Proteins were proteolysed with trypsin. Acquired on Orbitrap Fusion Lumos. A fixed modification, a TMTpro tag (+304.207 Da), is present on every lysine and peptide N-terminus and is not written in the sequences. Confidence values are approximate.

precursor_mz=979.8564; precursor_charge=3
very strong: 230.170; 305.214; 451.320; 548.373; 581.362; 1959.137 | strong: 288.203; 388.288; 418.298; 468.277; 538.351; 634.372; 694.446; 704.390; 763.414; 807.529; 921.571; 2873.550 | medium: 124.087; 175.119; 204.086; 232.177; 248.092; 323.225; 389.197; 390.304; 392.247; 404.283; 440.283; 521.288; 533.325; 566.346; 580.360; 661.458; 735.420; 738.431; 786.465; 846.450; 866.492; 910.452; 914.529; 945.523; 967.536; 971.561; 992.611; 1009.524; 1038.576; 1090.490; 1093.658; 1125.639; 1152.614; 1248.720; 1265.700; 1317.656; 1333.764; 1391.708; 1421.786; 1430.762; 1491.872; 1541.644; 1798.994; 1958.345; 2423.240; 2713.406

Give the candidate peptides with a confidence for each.
SELEM(ox)VQEDLSETQKDK (prob. 0.99)

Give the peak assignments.
y1 +K (451.32) | y2 +D (566.35) | b1 +S (392.25) | b2 +E (521.29) | b3 +L (634.37) | b4 +E (763.41) | b5 +M(ox) (910.45) | b6 +V (1009.52) | b5-CH4SO (846.45) | b6-CH4SO (945.52) | b9-CH4SO (1317.66) | b16-CH4SO (2423.24) | a4 (735.42) | intact tag (305.21)

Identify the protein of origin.
Golgin subfamily A member 3 (Golga3, P55937), residues 1326 to 1342.

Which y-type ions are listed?
y1 and y2.

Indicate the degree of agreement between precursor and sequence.
Using the theoretical m/z of 979.8563, one obtains an error of +0.1 ppm.

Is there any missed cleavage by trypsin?
Yes, 1: after K15.